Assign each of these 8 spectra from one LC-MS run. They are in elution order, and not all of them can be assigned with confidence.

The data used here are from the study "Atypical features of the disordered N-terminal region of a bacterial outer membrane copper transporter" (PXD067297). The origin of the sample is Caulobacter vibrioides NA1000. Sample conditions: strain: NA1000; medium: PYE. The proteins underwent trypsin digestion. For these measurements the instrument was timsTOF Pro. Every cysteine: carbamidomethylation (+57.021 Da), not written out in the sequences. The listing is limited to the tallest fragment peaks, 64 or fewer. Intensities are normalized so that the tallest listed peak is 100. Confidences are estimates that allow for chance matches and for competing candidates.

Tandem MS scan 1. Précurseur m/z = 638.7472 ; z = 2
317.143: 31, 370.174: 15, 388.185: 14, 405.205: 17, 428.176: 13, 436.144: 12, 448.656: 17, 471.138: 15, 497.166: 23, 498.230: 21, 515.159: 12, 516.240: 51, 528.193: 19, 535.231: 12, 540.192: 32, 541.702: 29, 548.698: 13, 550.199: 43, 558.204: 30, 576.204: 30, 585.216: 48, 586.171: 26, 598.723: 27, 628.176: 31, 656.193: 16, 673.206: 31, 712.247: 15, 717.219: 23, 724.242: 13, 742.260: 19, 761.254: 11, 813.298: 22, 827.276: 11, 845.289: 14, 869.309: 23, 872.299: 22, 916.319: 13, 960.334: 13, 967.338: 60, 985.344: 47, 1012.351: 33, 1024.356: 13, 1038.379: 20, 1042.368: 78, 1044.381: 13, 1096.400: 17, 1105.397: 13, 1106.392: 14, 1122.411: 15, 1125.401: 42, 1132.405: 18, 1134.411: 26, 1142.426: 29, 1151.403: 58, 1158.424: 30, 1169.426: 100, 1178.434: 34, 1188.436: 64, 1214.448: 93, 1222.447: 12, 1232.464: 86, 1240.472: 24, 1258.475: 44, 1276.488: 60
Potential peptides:
- ASSAAQSDAGDTTA and an aluminium ion in place of three protons (+23.958 Da), position not fixed by the fragments (40%)
- something unlisted (60%)
Labelled peaks:
317.143: 31 b4, 370.174: 15 b5-H2O, 388.185: 14 b5, 405.205: 17 none, 428.176: 13 none, 436.144: 12 none, 448.656: 17 none, 471.138: 15 none, 497.166: 23 none, 498.230: 21 b6-H2O, 515.159: 12 none, 516.240: 51 b6, 528.193: 19 none, 535.231: 12 y6, 540.192: 32 none, 541.702: 29 none, 548.698: 13 none, 550.199: 43 none, 558.204: 30 none, 576.204: 30 none, 585.216: 48 none, 586.171: 26 none, 598.723: 27 none, 628.176: 31 none, 656.193: 16 none, 673.206: 31 none, 712.247: 15 none, 717.219: 23 none, 724.242: 13 b8-H2O, 742.260: 19 b8, 761.254: 11 y8, 813.298: 22 b9, 827.276: 11 none, 845.289: 14 none, 869.309: 23 none, 872.299: 22 y9-NH3, 916.319: 13 none, 960.334: 13 y10, 967.338: 60 b11-H2O, 985.344: 47 b11, 1012.351: 33 none, 1024.356: 13 none, 1038.379: 20 none, 1042.368: 78 none, 1044.381: 13 none, 1096.400: 17 none, 1105.397: 13 none, 1106.392: 14 none, 1122.411: 15 none, 1125.401: 42 none, 1132.405: 18 none, 1134.411: 26 none, 1142.426: 29 none, 1151.403: 58 none, 1158.424: 30 none, 1169.426: 100 b13-H2O, 1178.434: 34 none, 1188.436: 64 y13-NH3, 1214.448: 93 none, 1222.447: 12 none, 1232.464: 86 none, 1240.472: 24 none, 1258.475: 44 none, 1276.488: 60 precursor

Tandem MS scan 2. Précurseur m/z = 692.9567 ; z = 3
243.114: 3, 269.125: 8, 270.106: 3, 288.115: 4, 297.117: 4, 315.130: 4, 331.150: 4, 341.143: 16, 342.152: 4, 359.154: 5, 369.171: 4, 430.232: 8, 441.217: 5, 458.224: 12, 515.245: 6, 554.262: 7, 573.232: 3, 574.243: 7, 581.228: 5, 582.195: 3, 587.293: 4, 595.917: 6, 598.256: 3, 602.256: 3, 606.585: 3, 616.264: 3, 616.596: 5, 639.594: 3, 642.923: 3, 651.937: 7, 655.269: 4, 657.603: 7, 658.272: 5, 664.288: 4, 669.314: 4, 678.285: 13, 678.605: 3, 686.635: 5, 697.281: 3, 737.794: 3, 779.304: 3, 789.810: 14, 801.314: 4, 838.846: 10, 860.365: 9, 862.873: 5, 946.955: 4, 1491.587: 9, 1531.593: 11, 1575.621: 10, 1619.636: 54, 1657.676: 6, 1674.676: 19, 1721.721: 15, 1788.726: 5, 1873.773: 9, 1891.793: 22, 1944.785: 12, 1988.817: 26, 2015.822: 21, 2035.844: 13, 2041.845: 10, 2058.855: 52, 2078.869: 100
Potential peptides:
- ADTAVGATTEPEHGGDPSRR and an iron(III) ion in place of three protons (+52.911 Da), position not fixed by the fragments (40%)
- something unlisted (60%)
Labelled peaks:
243.114: 3 none, 269.125: 8 none, 270.106: 3 b3-H2O, 288.115: 4 b3, 297.117: 4 none, 315.130: 4 none, 331.150: 4 none, 341.143: 16 b4-H2O, 342.152: 4 none, 359.154: 5 b4, 369.171: 4 none, 430.232: 8 none, 441.217: 5 y8(2+), 458.224: 12 b5, 515.245: 6 b6, 554.262: 7 y10(2+), 573.232: 3 none, 574.243: 7 none, 581.228: 5 none, 582.195: 3 none, 587.293: 4 none, 595.917: 6 none, 598.256: 3 none, 602.256: 3 none, 606.585: 3 none, 616.264: 3 none, 616.596: 5 none, 639.594: 3 none, 642.923: 3 none, 651.937: 7 none, 655.269: 4 none, 657.603: 7 none, 658.272: 5 none, 664.288: 4 none, 669.314: 4 b8-H2O, 678.285: 13 none, 678.605: 3 none, 686.635: 5 none, 697.281: 3 none, 737.794: 3 y13-NH3(2+), 779.304: 3 none, 789.810: 14 none, 801.314: 4 y15-H2O(2+), 838.846: 10 none, 860.365: 9 none, 862.873: 5 none, 946.955: 4 none, 1491.587: 9 y13, 1531.593: 11 none, 1575.621: 10 none, 1619.636: 54 y15, 1657.676: 6 none, 1674.676: 19 none, 1721.721: 15 none, 1788.726: 5 none, 1873.773: 9 y18-NH3, 1891.793: 22 none, 1944.785: 12 none, 1988.817: 26 y19-NH3, 2015.822: 21 none, 2035.844: 13 none, 2041.845: 10 none, 2058.855: 52 none, 2078.869: 100 none

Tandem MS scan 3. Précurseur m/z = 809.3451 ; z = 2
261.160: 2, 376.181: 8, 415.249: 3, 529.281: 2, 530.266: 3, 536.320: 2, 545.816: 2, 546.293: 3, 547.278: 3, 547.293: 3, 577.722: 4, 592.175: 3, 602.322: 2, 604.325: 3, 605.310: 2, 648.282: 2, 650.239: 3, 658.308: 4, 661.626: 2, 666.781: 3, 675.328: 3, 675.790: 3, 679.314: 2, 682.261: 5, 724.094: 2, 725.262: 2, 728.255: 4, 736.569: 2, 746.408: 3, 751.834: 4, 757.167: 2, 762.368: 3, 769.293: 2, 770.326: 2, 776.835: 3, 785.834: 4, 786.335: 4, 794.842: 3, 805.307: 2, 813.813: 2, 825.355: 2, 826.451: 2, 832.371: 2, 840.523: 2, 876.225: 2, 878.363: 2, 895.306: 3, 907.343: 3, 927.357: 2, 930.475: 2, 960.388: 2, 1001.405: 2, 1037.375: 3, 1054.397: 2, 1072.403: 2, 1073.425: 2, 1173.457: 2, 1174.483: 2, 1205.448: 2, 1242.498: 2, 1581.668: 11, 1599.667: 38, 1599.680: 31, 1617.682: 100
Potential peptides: not identified

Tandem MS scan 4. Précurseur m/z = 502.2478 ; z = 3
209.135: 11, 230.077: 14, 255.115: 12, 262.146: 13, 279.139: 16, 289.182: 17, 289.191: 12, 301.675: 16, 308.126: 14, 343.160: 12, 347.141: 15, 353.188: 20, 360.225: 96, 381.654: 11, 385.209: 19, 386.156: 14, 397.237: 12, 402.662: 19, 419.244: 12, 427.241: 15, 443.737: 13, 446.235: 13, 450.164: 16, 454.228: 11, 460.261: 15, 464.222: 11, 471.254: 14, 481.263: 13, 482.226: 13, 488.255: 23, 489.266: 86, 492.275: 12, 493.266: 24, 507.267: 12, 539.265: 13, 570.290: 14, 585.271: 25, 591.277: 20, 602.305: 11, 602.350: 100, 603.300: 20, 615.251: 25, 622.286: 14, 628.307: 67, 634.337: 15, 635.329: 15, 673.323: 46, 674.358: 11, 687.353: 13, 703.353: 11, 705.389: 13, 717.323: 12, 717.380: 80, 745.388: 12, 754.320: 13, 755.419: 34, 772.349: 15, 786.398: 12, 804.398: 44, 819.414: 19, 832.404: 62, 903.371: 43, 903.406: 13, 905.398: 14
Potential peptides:
- MKDLNAN[Deamidated]DLEAAAK (50%)
- MKDLNAN[Deamidated]DIEAAAK (50%)
Labelled peaks (best match):
209.135: 11 none, 230.077: 14 none, 255.115: 12 none, 262.146: 13 none, 279.139: 16 none, 289.182: 17 none, 289.191: 12 y3, 301.675: 16 y6(2+), 308.126: 14 none, 343.160: 12 internal-DLN, 347.141: 15 none, 353.188: 20 none, 360.225: 96 y4, 381.654: 11 none, 385.209: 19 internal-LEAA, 386.156: 14 none, 397.237: 12 none, 402.662: 19 none, 419.244: 12 none, 427.241: 15 none, 443.737: 13 none, 446.235: 13 none, 450.164: 16 none, 454.228: 11 none, 460.261: 15 a4, 464.222: 11 none, 471.254: 14 y5-H2O, 481.263: 13 none, 482.226: 13 none, 488.255: 23 b4, 489.266: 86 y5, 492.275: 12 none, 493.266: 24 none, 507.267: 12 none, 539.265: 13 none, 570.290: 14 none, 585.271: 25 b5-NH3, 591.277: 20 none, 602.305: 11 b5, 602.350: 100 y6, 603.300: 20 none, 615.251: 25 none, 622.286: 14 none, 628.307: 67 none, 634.337: 15 none, 635.329: 15 none, 673.323: 46 b6, 674.358: 11 none, 687.353: 13 y13(2+), 703.353: 11 none, 705.389: 13 none, 717.323: 12 none, 717.380: 80 y7, 745.388: 12 none, 754.320: 13 none, 755.419: 34 none, 772.349: 15 none, 786.398: 12 none, 804.398: 44 none, 819.414: 19 none, 832.404: 62 y8, 903.371: 43 b8, 903.406: 13 none, 905.398: 14 none

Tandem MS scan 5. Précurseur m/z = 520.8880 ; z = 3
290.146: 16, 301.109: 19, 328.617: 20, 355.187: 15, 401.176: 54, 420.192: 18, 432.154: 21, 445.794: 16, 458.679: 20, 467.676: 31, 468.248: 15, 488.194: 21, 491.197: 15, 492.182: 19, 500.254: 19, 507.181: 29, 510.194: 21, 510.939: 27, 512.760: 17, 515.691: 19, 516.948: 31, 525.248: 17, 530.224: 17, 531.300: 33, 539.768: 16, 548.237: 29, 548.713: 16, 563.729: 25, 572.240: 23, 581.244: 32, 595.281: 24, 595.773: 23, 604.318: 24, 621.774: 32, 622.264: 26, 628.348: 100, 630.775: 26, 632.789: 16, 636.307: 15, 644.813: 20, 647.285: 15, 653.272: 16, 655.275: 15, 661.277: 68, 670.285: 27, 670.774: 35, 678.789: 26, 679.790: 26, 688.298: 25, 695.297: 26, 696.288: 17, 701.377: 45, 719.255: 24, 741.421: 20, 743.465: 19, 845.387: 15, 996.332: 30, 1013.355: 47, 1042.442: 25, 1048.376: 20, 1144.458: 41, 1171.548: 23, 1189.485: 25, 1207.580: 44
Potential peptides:
- GENVINSQFEEDR and an aluminium ion in place of three protons (+23.958 Da), position not fixed by the fragments (90%)
Labelled peaks:
290.146: 16 y2, 301.109: 19 b3, 328.617: 20 none, 355.187: 15 none, 401.176: 54 y3-H2O, 420.192: 18 none, 432.154: 21 none, 445.794: 16 none, 458.679: 20 y7-H2O(2+), 467.676: 31 y7(2+), 468.248: 15 none, 488.194: 21 none, 491.197: 15 none, 492.182: 19 none, 500.254: 19 none, 507.181: 29 none, 510.194: 21 none, 510.939: 27 none, 512.760: 17 none, 515.691: 19 y8-H2O(2+), 516.948: 31 none, 525.248: 17 none, 530.224: 17 none, 531.300: 33 none, 539.768: 16 none, 548.237: 29 none, 548.713: 16 none, 563.729: 25 none, 572.240: 23 y9-H2O(2+), 581.244: 32 y9(2+), 595.281: 24 none, 595.773: 23 none, 604.318: 24 none, 621.774: 32 y10-H2O(2+), 622.264: 26 y10-NH3(2+), 628.348: 100 none, 630.775: 26 y10(2+), 632.789: 16 none, 636.307: 15 none, 644.813: 20 none, 647.285: 15 none, 653.272: 16 none, 655.275: 15 none, 661.277: 68 none, 670.285: 27 none, 670.774: 35 none, 678.789: 26 y11-H2O(2+), 679.790: 26 none, 688.298: 25 none, 695.297: 26 none, 696.288: 17 none, 701.377: 45 none, 719.255: 24 y5, 741.421: 20 none, 743.465: 19 none, 845.387: 15 none, 996.332: 30 none, 1013.355: 47 none, 1042.442: 25 none, 1048.376: 20 y8, 1144.458: 41 y9-NH3, 1171.548: 23 none, 1189.485: 25 none, 1207.580: 44 none

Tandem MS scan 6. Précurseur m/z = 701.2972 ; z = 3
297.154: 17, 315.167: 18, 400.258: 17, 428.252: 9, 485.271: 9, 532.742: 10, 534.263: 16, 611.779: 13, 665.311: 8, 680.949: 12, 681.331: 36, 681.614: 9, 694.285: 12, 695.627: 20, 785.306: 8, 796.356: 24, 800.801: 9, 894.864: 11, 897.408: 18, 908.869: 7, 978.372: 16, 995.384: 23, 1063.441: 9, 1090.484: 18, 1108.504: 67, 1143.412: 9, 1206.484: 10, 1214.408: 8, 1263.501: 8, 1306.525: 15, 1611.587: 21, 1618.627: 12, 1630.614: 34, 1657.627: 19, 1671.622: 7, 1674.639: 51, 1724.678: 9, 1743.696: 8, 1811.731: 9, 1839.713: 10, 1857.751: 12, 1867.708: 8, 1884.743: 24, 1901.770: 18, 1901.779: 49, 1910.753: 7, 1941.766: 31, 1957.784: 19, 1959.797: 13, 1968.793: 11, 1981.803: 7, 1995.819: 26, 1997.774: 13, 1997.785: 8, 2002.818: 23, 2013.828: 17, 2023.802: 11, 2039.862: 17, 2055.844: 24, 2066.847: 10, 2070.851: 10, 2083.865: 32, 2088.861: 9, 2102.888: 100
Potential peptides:
- VTNIGGDGLNPNTDFSQGSR plus an iron(III) ion in place of three protons (+52.911 Da), site not determined (90%)
Labelled peaks:
297.154: 17 b3-H2O, 315.167: 18 b3, 400.258: 17 a4, 428.252: 9 b4, 485.271: 9 b5, 532.742: 10 none, 534.263: 16 y5, 611.779: 13 y11(2+), 665.311: 8 none, 680.949: 12 none, 681.331: 36 y6, 681.614: 9 none, 694.285: 12 none, 695.627: 20 precursor-NH3(3+), 785.306: 8 none, 796.356: 24 y7, 800.801: 9 y15-NH3(2+), 894.864: 11 none, 897.408: 18 y8, 908.869: 7 none, 978.372: 16 none, 995.384: 23 none, 1063.441: 9 none, 1090.484: 18 y10-H2O, 1108.504: 67 y10, 1143.412: 9 none, 1206.484: 10 none, 1214.408: 8 none, 1263.501: 8 none, 1306.525: 15 b13, 1611.587: 21 none, 1618.627: 12 none, 1630.614: 34 none, 1657.627: 19 y16-NH3, 1671.622: 7 none, 1674.639: 51 y16, 1724.678: 9 none, 1743.696: 8 none, 1811.731: 9 none, 1839.713: 10 none, 1857.751: 12 none, 1867.708: 8 none, 1884.743: 24 y18-NH3, 1901.770: 18 y18, 1901.779: 49 none, 1910.753: 7 b19-NH3, 1941.766: 31 none, 1957.784: 19 none, 1959.797: 13 none, 1968.793: 11 none, 1981.803: 7 none, 1995.819: 26 none, 1997.774: 13 none, 1997.785: 8 none, 2002.818: 23 y19, 2013.828: 17 none, 2023.802: 11 none, 2039.862: 17 none, 2055.844: 24 none, 2066.847: 10 none, 2070.851: 10 none, 2083.865: 32 none, 2088.861: 9 none, 2102.888: 100 none

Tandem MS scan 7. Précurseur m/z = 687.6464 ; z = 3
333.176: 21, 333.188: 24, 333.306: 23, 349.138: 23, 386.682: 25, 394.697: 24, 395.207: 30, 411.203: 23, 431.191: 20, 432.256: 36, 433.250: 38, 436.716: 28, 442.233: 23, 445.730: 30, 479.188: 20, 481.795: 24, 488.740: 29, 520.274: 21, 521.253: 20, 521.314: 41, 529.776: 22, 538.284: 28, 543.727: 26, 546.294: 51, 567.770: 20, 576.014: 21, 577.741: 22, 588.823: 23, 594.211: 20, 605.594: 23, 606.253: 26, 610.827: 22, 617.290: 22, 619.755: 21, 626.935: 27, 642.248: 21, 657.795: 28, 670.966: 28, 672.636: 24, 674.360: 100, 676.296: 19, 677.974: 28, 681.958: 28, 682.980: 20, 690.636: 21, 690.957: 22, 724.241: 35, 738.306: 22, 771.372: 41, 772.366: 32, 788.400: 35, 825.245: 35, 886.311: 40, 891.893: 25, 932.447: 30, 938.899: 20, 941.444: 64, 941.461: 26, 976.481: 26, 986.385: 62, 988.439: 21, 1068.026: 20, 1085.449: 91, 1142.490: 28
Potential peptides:
- LANGSIDYVVSTNQNVASR plus an iron(III) ion in place of three protons (+52.911 Da), site not determined (90%)
Labelled peaks:
333.176: 21 none, 333.188: 24 y3, 333.306: 23 none, 349.138: 23 none, 386.682: 25 none, 394.697: 24 y7(2+), 395.207: 30 none, 411.203: 23 none, 431.191: 20 internal-STNQ, 432.256: 36 y4, 433.250: 38 none, 436.716: 28 y8-NH3(2+), 442.233: 23 none, 445.730: 30 none, 479.188: 20 none, 481.795: 24 none, 488.740: 29 y9(2+), 520.274: 21 none, 521.253: 20 none, 521.314: 41 none, 529.776: 22 none, 538.284: 28 y10(2+), 543.727: 26 none, 546.294: 51 y5, 567.770: 20 none, 576.014: 21 none, 577.741: 22 none, 588.823: 23 none, 594.211: 20 none, 605.594: 23 none, 606.253: 26 none, 610.827: 22 none, 617.290: 22 none, 619.755: 21 none, 626.935: 27 none, 642.248: 21 none, 657.795: 28 none, 670.966: 28 none, 672.636: 24 none, 674.360: 100 y6, 676.296: 19 none, 677.974: 28 none, 681.958: 28 precursor-NH3(3+), 682.980: 20 none, 690.636: 21 none, 690.957: 22 none, 724.241: 35 b7, 738.306: 22 none, 771.372: 41 y7-NH3, 772.366: 32 none, 788.400: 35 y7, 825.245: 35 none, 886.311: 40 none, 891.893: 25 none, 932.447: 30 none, 938.899: 20 y17(2+), 941.444: 64 none, 941.461: 26 none, 976.481: 26 y9, 986.385: 62 b9, 988.439: 21 none, 1068.026: 20 none, 1085.449: 91 b10, 1142.490: 28 none

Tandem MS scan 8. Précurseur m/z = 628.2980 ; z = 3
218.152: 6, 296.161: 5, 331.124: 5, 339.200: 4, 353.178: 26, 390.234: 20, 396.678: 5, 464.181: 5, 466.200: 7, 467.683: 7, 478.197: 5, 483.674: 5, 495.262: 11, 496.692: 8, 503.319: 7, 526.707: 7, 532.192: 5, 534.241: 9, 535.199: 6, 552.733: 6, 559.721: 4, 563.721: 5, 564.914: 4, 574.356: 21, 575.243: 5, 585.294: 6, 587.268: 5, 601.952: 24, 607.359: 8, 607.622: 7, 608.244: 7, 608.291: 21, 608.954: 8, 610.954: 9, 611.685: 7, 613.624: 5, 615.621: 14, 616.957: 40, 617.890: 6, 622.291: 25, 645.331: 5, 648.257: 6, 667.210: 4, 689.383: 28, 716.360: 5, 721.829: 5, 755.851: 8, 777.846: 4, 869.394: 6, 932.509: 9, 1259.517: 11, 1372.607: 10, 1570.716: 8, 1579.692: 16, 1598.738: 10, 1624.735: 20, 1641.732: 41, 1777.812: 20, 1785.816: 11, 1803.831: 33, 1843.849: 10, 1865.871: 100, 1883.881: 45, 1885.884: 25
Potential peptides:
- QIAGAALGTDGSVDAITAAK with an iron(III) ion in place of three protons (+52.911 Da); the site is not settled (40%)
- something unlisted (60%)
Labelled peaks:
218.152: 6 y2, 296.161: 5 b3-NH3, 331.124: 5 none, 339.200: 4 none, 353.178: 26 b4-NH3, 390.234: 20 y4, 396.678: 5 none, 464.181: 5 none, 466.200: 7 none, 467.683: 7 none, 478.197: 5 none, 483.674: 5 none, 495.262: 11 b6-NH3, 496.692: 8 none, 503.319: 7 y5, 526.707: 7 none, 532.192: 5 none, 534.241: 9 none, 535.199: 6 none, 552.733: 6 none, 559.721: 4 none, 563.721: 5 none, 564.914: 4 none, 574.356: 21 y6, 575.243: 5 none, 585.294: 6 none, 587.268: 5 none, 601.952: 24 none, 607.359: 8 b7-H2O, 607.622: 7 none, 608.244: 7 none, 608.291: 21 none, 608.954: 8 none, 610.954: 9 none, 611.685: 7 none, 613.624: 5 none, 615.621: 14 none, 616.957: 40 none, 617.890: 6 none, 622.291: 25 precursor-H2O(3+), 645.331: 5 none, 648.257: 6 none, 667.210: 4 none, 689.383: 28 y7, 716.360: 5 none, 721.829: 5 y15(2+), 755.851: 8 none, 777.846: 4 none, 869.394: 6 y19-NH3(2+), 932.509: 9 y10, 1259.517: 11 none, 1372.607: 10 none, 1570.716: 8 y17, 1579.692: 16 none, 1598.738: 10 none, 1624.735: 20 none, 1641.732: 41 y18, 1777.812: 20 none, 1785.816: 11 none, 1803.831: 33 none, 1843.849: 10 none, 1865.871: 100 none, 1883.881: 45 none, 1885.884: 25 none